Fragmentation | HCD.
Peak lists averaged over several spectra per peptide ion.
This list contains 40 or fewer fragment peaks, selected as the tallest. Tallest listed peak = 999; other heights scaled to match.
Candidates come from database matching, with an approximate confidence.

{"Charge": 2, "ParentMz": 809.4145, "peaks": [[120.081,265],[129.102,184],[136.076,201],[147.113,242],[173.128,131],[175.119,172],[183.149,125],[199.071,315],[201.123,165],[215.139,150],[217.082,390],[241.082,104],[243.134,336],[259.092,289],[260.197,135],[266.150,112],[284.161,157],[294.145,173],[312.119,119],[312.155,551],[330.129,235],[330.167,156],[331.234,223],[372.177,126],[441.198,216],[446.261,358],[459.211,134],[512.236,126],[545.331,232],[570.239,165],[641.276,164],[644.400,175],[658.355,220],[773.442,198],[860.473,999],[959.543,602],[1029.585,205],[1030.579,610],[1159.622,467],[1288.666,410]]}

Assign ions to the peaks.
y1+ at 147.113; y2+ at 260.197; y3+ at 331.234; y4+ at 446.261; y5+ at 545.331; y6+ at 644.400; y7+ at 773.442; y8+ at 860.473; y9+ at 959.543; y10+ at 1030.579; y11+ at 1159.622; y12+ at 1288.666; b2+ at 217.082; b3+ at 330.167; b4+ at 459.211; y1-H2O+ at 129.102; b2-H2O+ at 199.071; b3-H2O+ at 312.155; b4-H2O+ at 441.198; b5-H2O+ at 570.239; b6-H2O+ at 641.276; int. SI-CO at 173.128; int. SI at 201.123; int. IE-CO at 215.139; int. EE-H2O at 241.082; int. IE at 243.134; int. EE at 259.092; int. EEA-H2O at 312.119; int. EEA at 330.129; int. IEE at 372.177

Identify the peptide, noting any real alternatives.
* ESIEEAVSEVVN(deam)ALK [0.99]

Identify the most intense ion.
The peak at m/z 860.473 comes from y8+, that is, the last 8 residues (SEVVNALK), charge 1+.

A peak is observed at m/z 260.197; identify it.
m/z 260.197 is labelled y2+, which refers to the last 2 residues (LK), charge 1+.